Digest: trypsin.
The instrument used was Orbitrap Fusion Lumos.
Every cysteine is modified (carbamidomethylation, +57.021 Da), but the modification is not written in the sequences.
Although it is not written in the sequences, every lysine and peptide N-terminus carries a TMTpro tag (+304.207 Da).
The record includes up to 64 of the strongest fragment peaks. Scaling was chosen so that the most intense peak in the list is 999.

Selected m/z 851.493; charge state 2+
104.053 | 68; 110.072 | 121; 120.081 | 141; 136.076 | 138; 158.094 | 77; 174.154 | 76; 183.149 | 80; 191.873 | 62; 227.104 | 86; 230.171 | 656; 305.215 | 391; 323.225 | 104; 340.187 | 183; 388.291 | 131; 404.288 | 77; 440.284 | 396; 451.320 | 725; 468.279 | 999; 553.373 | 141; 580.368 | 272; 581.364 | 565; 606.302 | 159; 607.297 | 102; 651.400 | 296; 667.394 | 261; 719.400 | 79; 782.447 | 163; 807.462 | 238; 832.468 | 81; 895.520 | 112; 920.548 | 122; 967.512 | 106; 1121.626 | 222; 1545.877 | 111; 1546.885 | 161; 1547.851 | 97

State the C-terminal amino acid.
Lysine, symbol K.

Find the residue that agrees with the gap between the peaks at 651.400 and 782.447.
The interval measures 131.047 and matches methionine (M), residue mass 131.040.

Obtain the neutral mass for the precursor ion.
Taking the proton mass 1.00728 off the m/z and then multiplying by 2 gives 1700.971 Da.

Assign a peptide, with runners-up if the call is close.
1. YLPELMAEK [99%]

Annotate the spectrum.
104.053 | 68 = Imm-M; 110.072 | 121 = unknown; 120.081 | 141 = unknown; 136.076 | 138 = Imm-Y; 158.094 | 77 = unknown; 174.154 | 76 = unknown; 183.149 | 80 = unknown; 191.873 | 62 = unknown; 227.104 | 86 = PE internal; 230.171 | 656 = unknown; 305.215 | 391 = whole tag; 323.225 | 104 = unknown; 340.187 | 183 = LPE internal; 388.291 | 131 = unknown; 404.288 | 77 = unknown; 440.284 | 396 = a1; 451.320 | 725 = y1; 468.279 | 999 = b1; 553.373 | 141 = a2; 580.368 | 272 = y2; 581.364 | 565 = b2; 606.302 | 159 = unknown; 607.297 | 102 = unknown; 651.400 | 296 = y3; 667.394 | 261 = unknown; 719.400 | 79 = unknown; 782.447 | 163 = y4; 807.462 | 238 = b4; 832.468 | 81 = unknown; 895.520 | 112 = y5; 920.548 | 122 = b5; 967.512 | 106 = unknown; 1121.626 | 222 = y7; 1545.877 | 111 = unknown; 1546.885 | 161 = unknown; 1547.851 | 97 = unknown

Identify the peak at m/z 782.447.
m/z: 782.447 | Ion: y4 | Description: the last 4 residues (MAEK), charge 1+

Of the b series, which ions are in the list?
b1, b2, b4 and b5.

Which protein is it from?
KH domain-containing, RNA-binding, signal transduction-associated protein 1 (Khdrbs1, Q60749), residues 103 to 111 (not unique: other genes encoding it, 2).